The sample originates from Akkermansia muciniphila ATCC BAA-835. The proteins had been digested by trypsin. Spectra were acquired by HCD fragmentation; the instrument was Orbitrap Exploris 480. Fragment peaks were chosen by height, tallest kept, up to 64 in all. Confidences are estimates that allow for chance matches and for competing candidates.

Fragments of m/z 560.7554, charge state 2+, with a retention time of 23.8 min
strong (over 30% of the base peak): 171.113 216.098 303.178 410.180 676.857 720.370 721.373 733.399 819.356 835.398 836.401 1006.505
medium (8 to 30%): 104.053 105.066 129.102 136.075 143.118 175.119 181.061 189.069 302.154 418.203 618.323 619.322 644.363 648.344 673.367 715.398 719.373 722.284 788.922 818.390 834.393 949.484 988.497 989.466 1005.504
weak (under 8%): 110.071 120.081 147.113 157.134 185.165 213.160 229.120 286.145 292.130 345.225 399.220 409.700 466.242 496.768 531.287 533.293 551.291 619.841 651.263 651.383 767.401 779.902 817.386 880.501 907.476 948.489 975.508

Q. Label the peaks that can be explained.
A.
m/z 147.113: y1
m/z 651.263: y5
m/z 819.356: y7
m/z 410.180: y7++
m/z 989.466: y9
m/z 189.069: b2
m/z 302.154: b3
m/z 129.102: y1-H2O
m/z 104.053: imm M

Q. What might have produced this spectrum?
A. MGLPAMDEEK (prob. 99%)
Likely co-fragmented peptide: LGLDTSLDQR, charge 2, m/z 559.30; its peaks: b2 171.113, y1 175.119, y2 303.178, y3 418.203, y4 531.287, y5 618.323, y6 719.373, y7 834.393